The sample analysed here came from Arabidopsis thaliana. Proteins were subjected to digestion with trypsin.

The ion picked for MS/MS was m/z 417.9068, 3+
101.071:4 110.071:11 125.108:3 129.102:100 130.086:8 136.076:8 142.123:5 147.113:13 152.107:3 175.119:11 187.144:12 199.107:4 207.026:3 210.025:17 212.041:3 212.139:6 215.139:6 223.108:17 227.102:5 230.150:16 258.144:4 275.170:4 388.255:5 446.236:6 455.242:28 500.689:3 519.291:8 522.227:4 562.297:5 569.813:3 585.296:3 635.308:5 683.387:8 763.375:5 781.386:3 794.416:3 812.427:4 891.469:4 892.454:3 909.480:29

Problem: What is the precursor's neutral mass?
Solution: 1250.699 Da, the result of (m/z minus 1.00728) times 3.

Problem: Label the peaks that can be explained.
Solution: [(101.071, "imm. Q"), (110.071, "imm. H"), (129.102, "y1-H2O"), (130.086, "y1-NH3"), (147.113, "y1"), (187.144, "a2"), (199.107, "int(PE-CO)"), (212.139, "int(TK-H2O)"), (215.139, "b2"), (227.102, "int(PE)"), (230.150, "int(TK)"), (258.144, "y2-NH3"), (275.170, "y2"), (388.255, "y3"), (446.236, "y8-H2O^2+"), (455.242, "y8^2+"), (519.291, "y9^2+"), (522.227, "int(PETGH)"), (569.813, "y10^2+"), (683.387, "y6"), (794.416, "y7-H2O"), (812.427, "y7"), (891.469, "y8-H2O"), (892.454, "y8-NH3"), (909.480, "y8")]

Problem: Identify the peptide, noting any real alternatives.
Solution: LTKPETGHLQK
P(correct): 0.99

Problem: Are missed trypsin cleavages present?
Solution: No missed sites.